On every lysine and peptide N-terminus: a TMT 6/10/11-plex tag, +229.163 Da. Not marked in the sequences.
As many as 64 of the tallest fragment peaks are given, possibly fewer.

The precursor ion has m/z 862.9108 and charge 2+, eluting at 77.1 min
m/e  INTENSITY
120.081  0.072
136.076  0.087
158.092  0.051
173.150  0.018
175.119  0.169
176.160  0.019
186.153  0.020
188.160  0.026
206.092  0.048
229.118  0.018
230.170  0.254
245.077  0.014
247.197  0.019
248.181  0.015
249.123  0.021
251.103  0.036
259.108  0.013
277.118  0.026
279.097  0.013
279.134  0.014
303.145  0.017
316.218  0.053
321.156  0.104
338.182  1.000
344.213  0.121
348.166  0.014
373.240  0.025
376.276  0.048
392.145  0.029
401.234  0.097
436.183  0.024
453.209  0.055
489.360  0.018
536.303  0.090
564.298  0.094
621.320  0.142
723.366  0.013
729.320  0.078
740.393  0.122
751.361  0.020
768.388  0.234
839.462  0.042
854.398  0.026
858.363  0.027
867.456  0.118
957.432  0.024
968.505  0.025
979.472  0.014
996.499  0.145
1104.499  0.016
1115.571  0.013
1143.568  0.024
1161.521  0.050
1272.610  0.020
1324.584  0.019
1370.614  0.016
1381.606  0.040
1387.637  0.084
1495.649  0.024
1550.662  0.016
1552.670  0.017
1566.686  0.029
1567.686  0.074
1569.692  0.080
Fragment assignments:
* 120.081 = Imm-F
* 136.076 = Imm-Y
* 158.092 = y1-NH3
* 175.119 = y1
* 229.118 = int VE
* 230.170 = tag ion
* 245.077 = int ED
* 249.123 = int EF-CO
* 251.103 = int DY-CO
* 259.108 = int EF-H2O
* 277.118 = int EF
* 279.097 = int DY
* 316.218 = a1
* 321.156 = y2-NH3
* 338.182 = y2
* 344.213 = b1
* 373.240 = a2
* 392.145 = int FED
* 401.234 = b2
* 436.183 = y3-NH3
* 453.209 = y3
* 536.303 = a3
* 564.298 = b3
* 621.320 = b4
* 729.320 = y5
* 740.393 = a5
* 751.361 = b5-NH3
* 768.388 = b5
* 839.462 = a6
* 854.398 = precursor-NH3++
* 858.363 = y6
* 867.456 = b6
* 957.432 = y7
* 968.505 = a7
* 979.472 = b7-NH3
* 996.499 = b7
* 1104.499 = y8
* 1115.571 = a8
* 1143.568 = b8
* 1161.521 = y9
* 1272.610 = b9
* 1324.584 = y10
* 1370.614 = b10-NH3
* 1381.606 = y11
* 1387.637 = b10
Possible sequences:
1) NGYGFVEFEDYR (confident)
PTMs: only the fixed ones
Molecular formula: C77[13C]4H110N17[15N]O24
Theoretical neutral mass: 1723.8045 Da
Error: +1.5 ppm
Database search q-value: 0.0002
Protein's organism: Drosophila melanogaster
Precursor neutral mass: 1723.807 Da
Stretches of unproven order: none

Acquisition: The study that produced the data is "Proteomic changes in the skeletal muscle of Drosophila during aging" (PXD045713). The sample derives from Drosophila melanogaster. Sample conditions: run type: fraction series; strain: w1118; material: thorax (skeletal muscle), male; mixed conditions: age 1 week and 8 weeks; fraction: 14. Proteins were subjected to digestion with trypsin. Setup: Orbitrap Fusion, HCD.